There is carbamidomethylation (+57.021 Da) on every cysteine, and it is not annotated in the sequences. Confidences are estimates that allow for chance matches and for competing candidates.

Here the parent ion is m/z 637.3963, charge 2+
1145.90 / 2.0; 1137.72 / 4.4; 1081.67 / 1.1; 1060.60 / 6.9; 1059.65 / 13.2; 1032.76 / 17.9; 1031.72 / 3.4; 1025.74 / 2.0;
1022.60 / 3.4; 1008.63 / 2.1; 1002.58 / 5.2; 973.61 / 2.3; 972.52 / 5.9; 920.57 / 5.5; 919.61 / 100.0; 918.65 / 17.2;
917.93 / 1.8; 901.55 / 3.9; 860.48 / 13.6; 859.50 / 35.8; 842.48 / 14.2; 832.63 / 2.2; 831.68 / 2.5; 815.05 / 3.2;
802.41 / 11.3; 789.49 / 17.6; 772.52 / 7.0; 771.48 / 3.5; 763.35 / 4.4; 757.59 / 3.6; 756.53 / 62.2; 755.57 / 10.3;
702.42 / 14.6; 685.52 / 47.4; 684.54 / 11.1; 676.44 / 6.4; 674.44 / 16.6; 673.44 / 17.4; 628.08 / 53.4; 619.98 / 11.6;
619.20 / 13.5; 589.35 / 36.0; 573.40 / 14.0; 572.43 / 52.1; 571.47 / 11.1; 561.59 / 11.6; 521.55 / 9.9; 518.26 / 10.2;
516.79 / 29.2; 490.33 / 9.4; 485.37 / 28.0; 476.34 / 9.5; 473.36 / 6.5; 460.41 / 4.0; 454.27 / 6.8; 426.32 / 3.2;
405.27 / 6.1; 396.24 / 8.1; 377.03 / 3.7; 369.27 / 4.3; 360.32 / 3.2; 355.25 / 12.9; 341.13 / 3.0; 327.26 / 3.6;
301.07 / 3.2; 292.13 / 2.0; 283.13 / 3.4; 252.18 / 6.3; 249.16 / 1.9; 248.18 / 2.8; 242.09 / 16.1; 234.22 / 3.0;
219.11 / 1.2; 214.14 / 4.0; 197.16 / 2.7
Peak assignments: 214.14 [a3], 234.22 [y2-H2O], 242.09 [b3], 252.18 [y2], 327.26 [a4], 355.25 [b4], 460.41 [y8++], 485.37 [y4], 490.33 [a5], 516.79 [y9++], 518.26 [b5], 572.43 [y5], 589.35 [b6], 628.08 [prec-H2O++], 684.54 [b7-H2O], 685.52 [y6], 702.42 [b7], 756.53 [y7], 757.59 [y7 iso1], 771.48 [b8-H2O], 789.49 [b8], 901.55 [y8-H2O], 919.61 [y8], 920.57 [y8 iso1], 1022.60 [b10], 1032.76 [y9]
Leading candidate: GAIIYAISPK[Label:13C(6)15N(2)]PK[Label:13C(6)15N(2)]
Confidence in the match: firm, 99%
Mods: a heavy SILAC label on K10 and a heavy SILAC label on K12
Calculated mass: 1272.7777 Da
Error: +0.3 ppm
Share of listed intensity explained: 61%
Source protein: Uncharacterized protein (NWMN_0347, A0A0H3K6W6)
Protein positions: 222-233
Order not shown by the fragments: G1-I3, P9-K10, P11-K12

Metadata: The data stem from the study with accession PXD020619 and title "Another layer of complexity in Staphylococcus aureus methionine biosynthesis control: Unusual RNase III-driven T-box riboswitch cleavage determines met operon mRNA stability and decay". The biological material was derived from Staphylococcus aureus subsp. aureus str. Newman. Sample details: strain: Newman; material: cells; medium: chemically defined medium without methionine; treatment: methionine addition after methionine deprivation; dose: 10 mM methionine. Protein digestion was performed with trypsin. Low-resolution MS/MS; allow 0.5 m/z on fragment masses.